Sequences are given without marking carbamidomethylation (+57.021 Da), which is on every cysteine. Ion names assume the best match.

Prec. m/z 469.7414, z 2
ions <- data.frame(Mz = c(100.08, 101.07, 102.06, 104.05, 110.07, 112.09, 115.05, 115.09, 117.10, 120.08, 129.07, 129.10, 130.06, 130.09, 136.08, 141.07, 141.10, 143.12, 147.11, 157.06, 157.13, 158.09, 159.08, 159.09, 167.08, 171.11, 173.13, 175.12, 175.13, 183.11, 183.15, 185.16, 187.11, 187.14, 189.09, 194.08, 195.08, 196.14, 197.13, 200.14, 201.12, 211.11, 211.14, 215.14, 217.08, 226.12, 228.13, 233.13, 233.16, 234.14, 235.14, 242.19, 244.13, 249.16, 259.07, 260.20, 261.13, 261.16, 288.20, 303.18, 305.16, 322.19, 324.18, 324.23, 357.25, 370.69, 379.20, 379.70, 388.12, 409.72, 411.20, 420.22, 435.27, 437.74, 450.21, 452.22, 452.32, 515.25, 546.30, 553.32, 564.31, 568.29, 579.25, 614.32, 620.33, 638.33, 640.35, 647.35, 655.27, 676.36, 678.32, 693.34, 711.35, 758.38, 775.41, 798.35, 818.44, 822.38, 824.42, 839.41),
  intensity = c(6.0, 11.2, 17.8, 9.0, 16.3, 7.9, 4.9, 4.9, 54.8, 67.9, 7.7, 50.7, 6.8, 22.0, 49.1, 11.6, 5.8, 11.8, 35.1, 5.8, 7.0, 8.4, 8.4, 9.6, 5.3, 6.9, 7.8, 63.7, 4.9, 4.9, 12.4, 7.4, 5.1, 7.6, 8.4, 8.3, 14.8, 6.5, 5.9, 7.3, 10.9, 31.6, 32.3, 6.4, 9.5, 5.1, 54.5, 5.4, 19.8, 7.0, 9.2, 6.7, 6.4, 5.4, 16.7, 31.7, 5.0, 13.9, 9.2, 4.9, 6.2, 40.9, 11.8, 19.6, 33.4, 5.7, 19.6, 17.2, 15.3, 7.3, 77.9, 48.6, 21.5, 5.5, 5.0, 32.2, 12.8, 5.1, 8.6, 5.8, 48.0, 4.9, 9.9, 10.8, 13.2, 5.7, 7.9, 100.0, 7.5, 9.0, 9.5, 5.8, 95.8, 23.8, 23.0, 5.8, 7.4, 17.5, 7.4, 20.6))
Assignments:
175.12 y1 +R
322.19 y2 +F
435.27 y3 +L
564.31 y4 +E
711.35 y5 +M[+15.9949]
839.41 y6 +Q
228.13 b2 +VQ
158.09 y1-NH3
305.16 y2-NH3
546.30 y4-H2O
647.35 y5-CH4SO
693.34 y5-H2O
775.41 y6-CH4SO
822.38 y6-NH3
411.20 y6-H2O 2+
211.11 b2-NH3
200.14 a2
437.74 precursor-CH4SO 2+
101.07 imm Q
102.06 imm E
104.05 imm M
112.09 imm R-NH3
120.08 imm F
Sequences that fit:
1. VQM[+15.9949]ELFR [99%]
Monoisotopic mass: 937.4691 Da | Explained intensity: 43% | Backbone bonds with an ion: 6 of 6 | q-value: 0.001 | Observed mass: 937.468 Da | Residues whose order the peaks leave open: none

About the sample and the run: Sample origin: Marchantia polymorpha. Conditions of this sample: run type: fraction series; material: thallus with rhizoids; pooled conditions: Tak-1, Tak-2, Mpfer-1, Mpmri-1; extract: strong cation exchange fractionation; fraction: SCX fraction 7. Proteins were subjected to digestion with trypsin. How were the spectra acquired? On Q Exactive Plus, using HCD.